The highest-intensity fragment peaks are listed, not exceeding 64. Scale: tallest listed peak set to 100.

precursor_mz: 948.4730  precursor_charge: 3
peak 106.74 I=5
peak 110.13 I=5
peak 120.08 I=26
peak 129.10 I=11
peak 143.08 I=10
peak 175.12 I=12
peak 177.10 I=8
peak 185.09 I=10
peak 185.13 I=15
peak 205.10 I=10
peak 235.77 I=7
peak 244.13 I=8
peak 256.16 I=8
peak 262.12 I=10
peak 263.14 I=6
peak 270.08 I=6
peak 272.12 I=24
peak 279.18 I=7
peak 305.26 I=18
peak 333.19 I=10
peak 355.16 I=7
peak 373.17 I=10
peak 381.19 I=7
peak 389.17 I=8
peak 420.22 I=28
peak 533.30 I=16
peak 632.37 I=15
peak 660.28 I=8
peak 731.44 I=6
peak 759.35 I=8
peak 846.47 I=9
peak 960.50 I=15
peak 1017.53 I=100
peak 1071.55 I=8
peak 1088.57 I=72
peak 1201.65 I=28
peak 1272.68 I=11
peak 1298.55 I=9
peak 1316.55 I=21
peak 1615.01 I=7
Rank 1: DGVTTADVDGADGAALAAALAGNDVVISSAR
How sure: firm
Other possibilities: -
Modifications: none
Formula: C117H195N35O47
Theoretical neutral mass: 2842.3945 Da
Precursor mass error: +1.0 ppm
Matched intensity: 77%
Source protein: NAD(P)-dependent oxidoreductase (H16_A2352, Q0K974)
Position in protein: 41-71
Precursor neutral mass: 2842.397 Da
Order taken from the database: D1-V3, T5-D7, D9-A15, L16-A18, S29-A30
Annotation: 1017.53 is y10, 1088.57 is y11, 1201.65 is y12, 420.22 is y4, 272.12 is b3, 1316.55 is b15, 533.30 is y5, 960.50 is y9, 632.37 is y6, 185.13 is int AL, 175.12 is y1, 1272.68 is y13, 373.17 is b4, 333.19 is y3, 143.08 is int AA, 846.47 is y8, 1298.55 is b15-H2O, 256.16 is int AAL, 759.35 is b8, 660.28 is b7, 389.17 is int TTAD, 1071.55 is y11-NH3, 244.13 is a3, 355.16 is b4-H2O, 731.44 is y7

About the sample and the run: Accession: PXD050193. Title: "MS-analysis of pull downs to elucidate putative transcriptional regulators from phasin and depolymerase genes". Organism(s): Cupriavidus necator H16. Recorded for this sample: strain: Re2058/pCB113 (derived from H16); material: promoter pull-down eluate from crude protein extract; medium: mineral salts medium with canola oil and urea; treatment: promoter DNA pull-down. The digest was prepared with trypsin. The experiment used Q Exactive HF as its mass spectrometer. Processing: isotope clusters collapsed and converted to charge 1; other peaks left as measured.